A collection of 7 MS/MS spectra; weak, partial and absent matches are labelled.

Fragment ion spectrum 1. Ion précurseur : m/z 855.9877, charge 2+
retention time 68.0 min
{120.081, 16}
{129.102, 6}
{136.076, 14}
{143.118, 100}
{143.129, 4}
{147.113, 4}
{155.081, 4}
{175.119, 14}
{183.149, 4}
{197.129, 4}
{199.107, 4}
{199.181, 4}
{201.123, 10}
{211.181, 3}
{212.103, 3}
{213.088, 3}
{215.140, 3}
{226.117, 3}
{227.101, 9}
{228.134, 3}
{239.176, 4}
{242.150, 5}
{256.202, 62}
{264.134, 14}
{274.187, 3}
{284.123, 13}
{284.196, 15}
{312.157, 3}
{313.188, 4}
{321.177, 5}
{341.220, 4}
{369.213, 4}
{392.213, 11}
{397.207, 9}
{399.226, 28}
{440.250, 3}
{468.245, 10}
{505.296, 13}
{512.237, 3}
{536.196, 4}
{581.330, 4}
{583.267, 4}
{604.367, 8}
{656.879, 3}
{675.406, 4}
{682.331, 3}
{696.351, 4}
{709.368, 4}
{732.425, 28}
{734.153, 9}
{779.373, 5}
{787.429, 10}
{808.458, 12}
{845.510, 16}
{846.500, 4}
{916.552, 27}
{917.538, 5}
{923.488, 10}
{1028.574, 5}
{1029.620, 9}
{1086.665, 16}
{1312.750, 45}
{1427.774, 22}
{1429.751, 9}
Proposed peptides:
1. [Carbamidomethyl]-ILDPEGLALGAVIASSK	70%
2. something unlisted	30%
Explained peaks: y1-H2O = 129.102; a1 = 143.118; y1 = 147.113; int PE-CO = 199.107; int DP = 213.088; int PE = 227.101; int GAV = 228.134; int GLA = 242.150; a2 = 256.202; int PEG = 284.123; b2 = 284.196; int ALGA = 313.188; y3 = 321.177; int LGAV = 341.220; y4 = 392.213; int PEGL = 397.207; b3 = 399.226; int PEGLA = 468.245; y5 = 505.296; int PEGLAL = 581.330; y6 = 604.367; y14(2+) = 656.879; y7 = 675.406; b6 = 682.331; y8 = 732.425; y9 = 845.510; y10 = 916.552; y11 = 1029.620; y12 = 1086.665; y14 = 1312.750; y15 = 1427.774

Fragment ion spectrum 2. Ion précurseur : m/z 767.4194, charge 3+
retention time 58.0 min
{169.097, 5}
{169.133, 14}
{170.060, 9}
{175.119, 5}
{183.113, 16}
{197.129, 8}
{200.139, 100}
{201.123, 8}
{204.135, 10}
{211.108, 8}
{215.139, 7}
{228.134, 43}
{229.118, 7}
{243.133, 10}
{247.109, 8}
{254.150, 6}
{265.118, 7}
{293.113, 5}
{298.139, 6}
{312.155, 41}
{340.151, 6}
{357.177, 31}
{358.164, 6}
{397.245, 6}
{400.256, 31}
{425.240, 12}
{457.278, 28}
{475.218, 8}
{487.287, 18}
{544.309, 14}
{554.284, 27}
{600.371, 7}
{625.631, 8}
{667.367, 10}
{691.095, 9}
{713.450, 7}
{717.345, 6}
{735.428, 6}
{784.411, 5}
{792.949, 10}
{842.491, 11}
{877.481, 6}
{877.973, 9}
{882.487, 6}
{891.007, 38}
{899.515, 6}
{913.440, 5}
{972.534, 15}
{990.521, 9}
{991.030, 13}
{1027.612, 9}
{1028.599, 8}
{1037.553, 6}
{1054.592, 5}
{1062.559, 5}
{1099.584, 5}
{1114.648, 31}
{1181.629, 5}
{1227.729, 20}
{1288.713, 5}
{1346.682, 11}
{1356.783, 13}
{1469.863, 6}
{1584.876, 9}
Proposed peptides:
1. NIEYPVDLEISKE[Carbamidomethyl]LLSPGVK	50%
2. NIEYPVDLEISK[Carbamidomethyl]ELLSPGVK	25%
3. something unlisted	25%
These differ only in where the modification sits.
Explained peaks, assuming the first: int PV-CO = 169.133; int IS-H2O = 183.113; int PV = 197.129; a2 = 200.139; int IS = 201.123; b2-NH3 = 211.108; int IE-CO = 215.139; b2 = 228.134; int DL = 229.118; int IE = 243.133; int PGV = 254.150; int EY-CO = 265.118; int EY = 293.113; int PVD = 312.155; b3-NH3 = 340.151; b3 = 357.177; int DLE = 358.164; y4 = 400.256; int PVDL = 425.240; int YPVD = 475.218; y5 = 487.287; int PVDLE = 554.284; y6 = 600.371; int PVDLEI = 667.367; y7 = 713.450; y13(2+) = 735.428; y14(2+) = 792.949; y15(2+) = 842.491; y8-NH3 = 882.487; y16(2+) = 891.007; y8 = 899.515; y17(2+) = 972.534; b17-H2O(2+) = 990.521; b17-H2O(2+) iso1 = 991.030; y9 = 1027.612; y10 = 1114.648; y11 = 1227.729; y12 = 1356.783; y13 = 1469.863; y14 = 1584.876

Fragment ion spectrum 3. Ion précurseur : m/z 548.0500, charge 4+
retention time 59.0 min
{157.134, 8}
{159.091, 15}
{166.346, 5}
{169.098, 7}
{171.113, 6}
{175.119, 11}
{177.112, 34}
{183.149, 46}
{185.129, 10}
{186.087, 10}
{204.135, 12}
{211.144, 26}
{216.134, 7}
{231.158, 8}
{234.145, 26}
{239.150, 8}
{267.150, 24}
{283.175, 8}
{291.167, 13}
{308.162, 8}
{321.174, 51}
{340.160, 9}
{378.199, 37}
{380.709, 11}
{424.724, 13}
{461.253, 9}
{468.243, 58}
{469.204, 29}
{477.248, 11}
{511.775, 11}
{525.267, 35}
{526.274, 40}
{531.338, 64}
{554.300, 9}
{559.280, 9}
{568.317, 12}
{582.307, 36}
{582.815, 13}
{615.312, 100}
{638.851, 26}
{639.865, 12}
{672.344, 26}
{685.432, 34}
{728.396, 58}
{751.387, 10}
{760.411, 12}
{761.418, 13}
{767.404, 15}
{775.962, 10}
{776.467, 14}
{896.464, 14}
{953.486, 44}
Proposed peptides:
1. TTHELK[Carbamidomethyl]WPILGQLFFSSK	70%
2. something unlisted	30%
Explained peaks: immonium W = 159.091; int LG = 171.113; int PI-CO = 183.149; int GQ = 186.087; int PI = 211.144; y2-H2O = 216.134; y2 = 234.145; y5(2+) = 308.162; y3 = 321.174; b3 = 340.160; y4 = 468.243; b4 = 469.204; b7(2+) = 477.248; b9(2+) = 582.307; y5 = 615.312; b10(2+) = 638.851; y6 = 728.396; b6 = 767.404; y8-NH3 = 896.464; b7 = 953.486

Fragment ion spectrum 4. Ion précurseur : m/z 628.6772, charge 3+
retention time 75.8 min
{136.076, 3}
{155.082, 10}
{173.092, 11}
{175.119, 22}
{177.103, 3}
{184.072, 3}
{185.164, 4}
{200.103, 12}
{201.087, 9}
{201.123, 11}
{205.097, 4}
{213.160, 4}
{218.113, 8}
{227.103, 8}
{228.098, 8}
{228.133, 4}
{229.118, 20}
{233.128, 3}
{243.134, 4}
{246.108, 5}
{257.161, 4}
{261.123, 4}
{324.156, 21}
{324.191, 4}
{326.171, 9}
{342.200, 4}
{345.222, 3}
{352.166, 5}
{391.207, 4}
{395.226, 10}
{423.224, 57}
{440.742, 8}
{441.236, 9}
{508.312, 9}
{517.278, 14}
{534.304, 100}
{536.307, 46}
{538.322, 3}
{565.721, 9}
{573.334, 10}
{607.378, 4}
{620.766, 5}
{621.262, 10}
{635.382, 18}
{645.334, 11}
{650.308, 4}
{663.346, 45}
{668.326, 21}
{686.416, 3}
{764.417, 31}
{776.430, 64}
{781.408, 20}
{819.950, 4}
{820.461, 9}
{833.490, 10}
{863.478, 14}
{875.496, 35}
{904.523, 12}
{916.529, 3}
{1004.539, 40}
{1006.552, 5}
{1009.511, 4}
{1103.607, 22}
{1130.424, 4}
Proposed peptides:
1. [Carbamidomethyl]-STPPEVIVEVLEPYVR	60%
2. something unlisted	40%
Explained peaks: immonium Y = 136.076; y1 = 175.119; int VI-CO = 185.164; int EV-CO = 201.123; int VI = 213.160; a2 = 218.113; int PE = 227.103; b2-H2O = 228.098; int EV = 229.118; int PY-CO = 233.128; int LE = 243.134; b2 = 246.108; y2-NH3 = 257.161; int PY = 261.123; int PPE = 324.156; int EVI-H2O = 324.191; int PEV = 326.171; int EVI = 342.200; int PPEV = 423.224; y4-NH3 = 517.278; y4 = 534.304; int PPEVI = 536.307; int PEVIV = 538.322; y5-H2O = 645.334; b6-H2O = 650.308; y5 = 663.346; b6 = 668.326; y6 = 776.430; b7 = 781.408; y14(2+) = 819.950; y7 = 875.496; y8 = 1004.539; b9 = 1009.511; y9 = 1103.607

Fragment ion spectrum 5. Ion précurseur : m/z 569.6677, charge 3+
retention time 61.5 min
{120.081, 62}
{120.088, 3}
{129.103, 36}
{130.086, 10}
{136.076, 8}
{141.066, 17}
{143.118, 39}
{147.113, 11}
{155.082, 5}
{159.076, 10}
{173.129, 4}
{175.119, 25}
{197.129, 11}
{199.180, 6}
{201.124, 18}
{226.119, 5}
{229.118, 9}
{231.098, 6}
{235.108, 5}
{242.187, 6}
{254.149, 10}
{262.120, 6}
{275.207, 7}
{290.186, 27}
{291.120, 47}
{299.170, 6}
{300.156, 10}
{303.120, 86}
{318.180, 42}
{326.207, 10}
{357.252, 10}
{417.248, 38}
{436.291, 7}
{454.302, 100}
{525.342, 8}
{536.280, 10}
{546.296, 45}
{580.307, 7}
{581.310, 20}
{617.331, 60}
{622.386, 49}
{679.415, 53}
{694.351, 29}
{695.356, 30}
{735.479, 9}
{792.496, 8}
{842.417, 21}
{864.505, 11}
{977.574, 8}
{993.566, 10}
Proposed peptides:
1. [Carbamidomethyl]-LFVEALGQIGPAPPLK	75%
2. something unlisted	25%
Explained peaks: immonium F = 120.081; y1-H2O = 129.103; y1-NH3 = 130.086; a1 = 143.118; y1 = 147.113; int GP = 155.082; int VE-CO = 201.124; int GPA = 226.119; int VE = 229.118; y2-H2O = 242.187; a2 = 290.186; int LGQ = 299.170; int VEA = 300.156; b2 = 318.180; y3 = 357.252; b3 = 417.248; y4-H2O = 436.291; y4 = 454.302; y5 = 525.342; b4 = 546.296; b5 = 617.331; y6 = 622.386; y7 = 679.415; y8 = 792.496; y10 = 977.574

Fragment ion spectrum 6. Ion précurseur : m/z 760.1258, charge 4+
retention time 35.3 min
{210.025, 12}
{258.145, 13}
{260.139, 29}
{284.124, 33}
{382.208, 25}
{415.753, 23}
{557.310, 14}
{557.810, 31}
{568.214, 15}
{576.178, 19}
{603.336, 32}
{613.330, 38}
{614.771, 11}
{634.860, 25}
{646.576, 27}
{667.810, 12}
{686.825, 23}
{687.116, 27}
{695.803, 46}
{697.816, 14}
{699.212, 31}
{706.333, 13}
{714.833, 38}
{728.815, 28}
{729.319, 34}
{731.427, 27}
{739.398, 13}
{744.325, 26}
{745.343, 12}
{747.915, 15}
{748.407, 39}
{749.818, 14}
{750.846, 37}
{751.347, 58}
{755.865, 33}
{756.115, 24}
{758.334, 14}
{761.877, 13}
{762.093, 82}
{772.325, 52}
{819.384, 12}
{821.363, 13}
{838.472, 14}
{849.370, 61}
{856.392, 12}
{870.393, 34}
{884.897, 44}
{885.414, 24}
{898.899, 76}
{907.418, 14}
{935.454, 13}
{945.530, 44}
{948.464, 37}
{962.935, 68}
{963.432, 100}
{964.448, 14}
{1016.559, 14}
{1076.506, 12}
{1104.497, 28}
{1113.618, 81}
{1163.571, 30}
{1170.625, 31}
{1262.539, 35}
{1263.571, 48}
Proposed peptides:
1. TWDWRETGTEH[Carbamidomethyl]SPGVQPADVKEVVEK	65%
2. something unlisted	35%
Explained peaks: y2-H2O = 258.145; a2 = 260.139; int PAD = 284.124; int PGVQ = 382.208; y7(2+) = 415.753; y10(2+) = 557.310; y5 = 603.336; b11(2+) = 728.815; b11(2+) iso1 = 729.319; y6 = 731.427; y14-NH3(2+) = 739.398; b5 = 745.343; y14(2+) = 747.915; precursor-NH3(4+) = 755.865; precursor-NH3(4+) iso1 = 756.115; b12(2+) = 772.325; b14(2+) = 849.370; b15(2+) = 898.899; y8 = 945.530; b16(2+) = 962.935; b16(2+) iso1 = 963.432; b25(3+) = 964.448; y9 = 1016.559; b19(2+) = 1104.497; y10 = 1113.618; b10 = 1262.539

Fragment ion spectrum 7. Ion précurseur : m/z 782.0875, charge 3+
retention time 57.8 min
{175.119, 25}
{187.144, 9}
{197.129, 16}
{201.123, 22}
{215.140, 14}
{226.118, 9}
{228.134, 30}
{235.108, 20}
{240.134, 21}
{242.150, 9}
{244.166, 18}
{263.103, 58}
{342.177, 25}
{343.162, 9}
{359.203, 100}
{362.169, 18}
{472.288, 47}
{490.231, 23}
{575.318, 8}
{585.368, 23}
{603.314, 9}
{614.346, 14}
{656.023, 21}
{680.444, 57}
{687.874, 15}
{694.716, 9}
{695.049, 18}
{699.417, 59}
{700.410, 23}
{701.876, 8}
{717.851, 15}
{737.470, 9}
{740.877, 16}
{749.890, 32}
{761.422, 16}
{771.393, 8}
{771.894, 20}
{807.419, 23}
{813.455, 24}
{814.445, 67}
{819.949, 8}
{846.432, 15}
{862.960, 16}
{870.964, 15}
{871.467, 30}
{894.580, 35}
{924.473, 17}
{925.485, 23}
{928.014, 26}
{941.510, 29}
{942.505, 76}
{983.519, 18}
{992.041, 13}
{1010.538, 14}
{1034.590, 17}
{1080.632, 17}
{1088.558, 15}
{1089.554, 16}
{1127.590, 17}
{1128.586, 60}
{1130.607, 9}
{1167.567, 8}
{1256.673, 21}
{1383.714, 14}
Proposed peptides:
1. FDVQLKDLEKWQN[Deamidated]NLLPSR	80%
2. FDVQLKDLEKWQNN[Deamidated]LLPSR	10%
These differ only in where the modification sits.
Explained peaks, assuming the first: y1 = 175.119; y4-NH3(2+) = 228.134; a2 = 235.108; int QL = 242.150; b2 = 263.103; y3-NH3 = 342.177; int DVQ = 343.162; y3 = 359.203; b3 = 362.169; y4 = 472.288; b4 = 490.231; a5 = 575.318; y5 = 585.368; b5 = 603.314; y17(3+) = 694.716; y17(3+) iso1 = 695.049; y6 = 699.417; b11(2+) = 701.876; y13(2+) = 807.419; y7 = 814.445; b7 = 846.432; y14-NH3(2+) = 862.960; y14(2+) = 871.467; y8-NH3 = 925.485; y15(2+) = 928.014; b8-H2O = 941.510; y8 = 942.505; y16-NH3(2+) = 983.519; y16(2+) = 992.041; b9 = 1088.558; b9 iso1 = 1089.554; y9 = 1128.586; y10 = 1256.673

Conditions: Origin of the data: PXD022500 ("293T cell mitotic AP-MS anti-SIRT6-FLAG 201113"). Organism of origin: Homo sapiens. Paclitaxel-arrested 293T cells lysed, anti-FLAG immunoprecipitation, SDS-PAGE, in-gel tryptic digestion; nano-LC C18 120 min gradient, Q Exactive HF-X DDA, ion trap CID MS/MS; Sequest HT/Proteome Discoverer and SAINT scoring. Experimental condition: strain: HEK293T; material: cells; treatment: paclitaxel (mitotic arrest); time: mitosis; medium: DMEM with 10% fetal bovine serum; extract: anti-FLAG immunoprecipitation, in-gel digest. The proteins underwent trypsin digestion. Dissociation method: HCD.